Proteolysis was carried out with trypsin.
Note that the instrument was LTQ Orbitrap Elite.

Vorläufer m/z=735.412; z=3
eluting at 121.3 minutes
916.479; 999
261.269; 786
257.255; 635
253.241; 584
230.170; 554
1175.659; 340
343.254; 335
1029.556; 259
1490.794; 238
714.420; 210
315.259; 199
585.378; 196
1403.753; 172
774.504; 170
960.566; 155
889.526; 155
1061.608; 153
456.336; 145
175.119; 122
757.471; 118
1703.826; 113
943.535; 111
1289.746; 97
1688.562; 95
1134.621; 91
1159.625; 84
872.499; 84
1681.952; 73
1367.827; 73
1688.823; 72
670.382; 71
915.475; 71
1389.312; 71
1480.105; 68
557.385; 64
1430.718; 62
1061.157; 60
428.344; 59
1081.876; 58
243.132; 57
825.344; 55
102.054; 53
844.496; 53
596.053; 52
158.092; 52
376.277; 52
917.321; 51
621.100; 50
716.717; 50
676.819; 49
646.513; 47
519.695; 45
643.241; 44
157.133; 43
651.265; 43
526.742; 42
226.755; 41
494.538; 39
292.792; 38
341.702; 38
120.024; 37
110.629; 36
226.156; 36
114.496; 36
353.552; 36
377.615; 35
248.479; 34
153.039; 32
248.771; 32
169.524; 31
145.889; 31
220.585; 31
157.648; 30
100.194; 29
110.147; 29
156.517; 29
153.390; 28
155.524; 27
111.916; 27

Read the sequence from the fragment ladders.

The 3+ precursor ion, m/z 735.412, has neutral mass 2203.214 Da.

y-ion series, C-terminus onward, starting at 19.018 (water plus a proton):
y1 175.119: +156.101 = R
y 774.504: +599.385 = a gap of unknown composition
y 889.526: +115.022 = D
y 960.566: +71.040 = A
y 1061.608: +101.042 = T
y 1175.659: +114.051 = N
y 1403.753: +228.094 = maybe D + L/I, or E + V, or M + P, or N + N; order not shown
y 1490.794: +87.041 = S
From the last y ion to the intact peptide (MH+): 713.43 = a gap of unknown composition

The b-ion series, read from the N-terminus, with a start of 1.007 (one proton):
b1 343.254: +342.247 = L/I with the terminal +229.16
b2 456.336: +113.082 = L/I
b3 585.378: +129.042 = E
b4 714.420: +129.042 = E
b6 916.479: +202.059 = maybe A + M, or D + S; order not shown
b7 1029.556: +113.077 = L/I
b 1430.718: +401.162 = a gap of unknown composition

Between the cleavages of b 916.479 and y 1403.753, by the precursor mass: 115.00 = D

Together the steps give (+229.16)-LLEESDLNTAD(599.385 Da)R, with each open stretch written as its mass. Mass does not tell L from I, so L stands for either.

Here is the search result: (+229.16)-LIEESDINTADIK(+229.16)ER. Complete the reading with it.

599.385 = IK(+229.16)E (calculated 599.385)
The peptide's calculated mass is 2203.210 Da.

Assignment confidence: 0.99
Fragment matches:
175.119  y1
774.504  y4
889.526  y5
960.566  y6
1061.608  y7
1175.659  y8
1403.753  y10
1490.794  y11
343.254  b1
456.336  b2
585.378  b3
714.420  b4
916.479  b6
1029.556  b7
1430.718  b11
158.092  y1-NH3
757.471  y4-NH3
872.499  y5-NH3
943.535  y6-NH3
315.259  a1
428.344  a2
557.385  a3
243.132  IE internal
102.054  imm E
230.170  intact tag